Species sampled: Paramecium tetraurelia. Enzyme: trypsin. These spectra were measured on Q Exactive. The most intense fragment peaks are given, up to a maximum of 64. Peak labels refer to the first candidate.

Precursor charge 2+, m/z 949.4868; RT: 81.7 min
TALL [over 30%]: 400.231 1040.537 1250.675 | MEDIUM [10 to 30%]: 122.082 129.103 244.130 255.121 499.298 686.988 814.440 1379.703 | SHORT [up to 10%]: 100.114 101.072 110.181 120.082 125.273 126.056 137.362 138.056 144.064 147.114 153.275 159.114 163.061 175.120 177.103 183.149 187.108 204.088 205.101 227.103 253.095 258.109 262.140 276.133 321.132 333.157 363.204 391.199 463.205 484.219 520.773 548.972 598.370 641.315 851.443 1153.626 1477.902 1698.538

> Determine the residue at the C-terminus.
The residue is arginine (R).

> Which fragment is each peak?
101.072 is imm Q, 120.082 is imm F, 159.114 is a(2), 175.120 is y(1), 187.108 is b(2), 227.103 is internal EP, 244.130 is b(3), 258.109 is internal QE, 276.133 is internal FQ, 333.157 is internal GFQ, 363.204 is a(4), 391.199 is b(4), 400.231 is y(3), 499.298 is y(4), 520.773 is y(9)^2+, 598.370 is y(5), 641.315 is internal PESEVV, 814.440 is y(7), 1040.537 is y(9), 1153.626 is y(10), 1250.675 is y(11), 1379.703 is y(12)

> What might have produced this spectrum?
SVGFQEPLPESEVVPQR
How sure: 99%

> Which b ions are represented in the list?
b2, b3 and b4.

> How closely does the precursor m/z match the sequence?
By calculation the m/z is 949.4863, which means an error of +0.5 ppm.

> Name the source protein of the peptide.
DNA/RNA-binding protein Alba-like domain-containing protein (GSPATT00032375001, A0BUC6), residues 129 to 145.

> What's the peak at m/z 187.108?
Identity of m/z 187.108: b(2) - the first 2 residues (SV), charge 1+.